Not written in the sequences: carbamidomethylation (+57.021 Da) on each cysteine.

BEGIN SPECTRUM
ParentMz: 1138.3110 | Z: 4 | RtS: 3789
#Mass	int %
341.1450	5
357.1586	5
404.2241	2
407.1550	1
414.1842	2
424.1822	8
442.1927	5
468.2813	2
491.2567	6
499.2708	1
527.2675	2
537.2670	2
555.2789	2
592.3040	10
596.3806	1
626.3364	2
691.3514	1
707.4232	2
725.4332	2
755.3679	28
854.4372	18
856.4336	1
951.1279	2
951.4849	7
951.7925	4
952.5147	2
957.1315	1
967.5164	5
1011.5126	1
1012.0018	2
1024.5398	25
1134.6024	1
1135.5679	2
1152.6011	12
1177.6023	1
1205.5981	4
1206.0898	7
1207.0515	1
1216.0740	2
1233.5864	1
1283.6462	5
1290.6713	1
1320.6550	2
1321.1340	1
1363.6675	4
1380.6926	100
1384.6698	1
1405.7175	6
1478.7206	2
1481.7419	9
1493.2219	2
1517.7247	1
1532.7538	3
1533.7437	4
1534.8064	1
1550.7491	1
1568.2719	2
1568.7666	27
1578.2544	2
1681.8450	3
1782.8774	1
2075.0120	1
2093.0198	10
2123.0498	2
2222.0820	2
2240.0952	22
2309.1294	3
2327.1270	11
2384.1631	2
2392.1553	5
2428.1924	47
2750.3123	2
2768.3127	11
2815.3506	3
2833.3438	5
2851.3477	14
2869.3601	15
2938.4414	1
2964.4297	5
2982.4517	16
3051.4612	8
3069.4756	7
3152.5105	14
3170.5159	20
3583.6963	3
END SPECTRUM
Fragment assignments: y3 at 404.2241, y4 at 491.2567, y5 at 592.3040, y6 at 755.3679, y7 at 854.4372, y8 at 967.5164, y9 at 1024.5398, y10 at 1152.6011, y11 at 1283.6462, y12 at 1380.6926, y13 at 1481.7419, y14 at 1568.7666, y15 at 1681.8450, y19 at 2123.0498, b4 at 468.2813, b5 at 596.3806, b10 at 1177.6023, b12 at 1405.7175, b17^2 at 1011.5126, b18 at 2093.0198, b19 at 2240.0952, b20 at 2327.1270, b21 at 2428.1924, b24 at 2768.3127, b24^2 at 1384.6698, b25 at 2869.3601, b25^3 at 957.1315, b26 at 2982.4517, b27 at 3069.4756, b28 at 3170.5159, b32 at 3583.6963, y10-H2O at 1134.6024, y10-NH3 at 1135.5679, y12-NH3 at 1363.6675, y14-H2O at 1550.7491, y24-NH3^2 at 1321.1340, b18-H2O at 2075.0120, b19-H2O at 2222.0820, b20-H2O at 2309.1294, b21-H2O^2 at 1205.5981, b21-NH3^2 at 1206.0898, b24-H2O at 2750.3123, b25-H2O at 2851.3477, b26-H2O at 2964.4297, b27-H2O at 3051.4612, b28-H2O at 3152.5105, internal-PNE at 341.1450, internal-PMQ at 357.1586, internal-TPNE at 442.1927, internal-PMQGL at 527.2675, internal-PNETI at 555.2789, internal-PMQGLV at 626.3364
Top hit: KPEIKEPEPELDTKEEEAFSTPNETISTPMQGLVYTSTQR, 99%
Mods: none
Precursor mass error: +2.0 ppm
Explained intensity: 87%
Cleavages seen: 23 of 39
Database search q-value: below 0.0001
Source protein: BTB domain-containing protein (SMACR_07310, A0A8S8ZHR1)
Location: 517-556
Taxon: Sordaria macrospora
Measured neutral mass: 4549.215 Da
Order taken from the database: K1-I4, E6-E10, L11-D12, T13-E17, P22-E24, T38-R40

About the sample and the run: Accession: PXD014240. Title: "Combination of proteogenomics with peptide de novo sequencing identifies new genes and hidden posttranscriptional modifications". Origin (species): Sordaria macrospora. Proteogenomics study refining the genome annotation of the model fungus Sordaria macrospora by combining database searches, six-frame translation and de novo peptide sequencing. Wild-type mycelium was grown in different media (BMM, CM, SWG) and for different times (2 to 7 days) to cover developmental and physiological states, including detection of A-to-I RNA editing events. Recorded for this sample: strain: R19027 (wild type); genotype: wild type; genome: PRJNA391581; material: mycelium; time: 7 days; medium: BMM liquid medium; method: trypsin digestion, pH 8. Digestion was done with trypsin.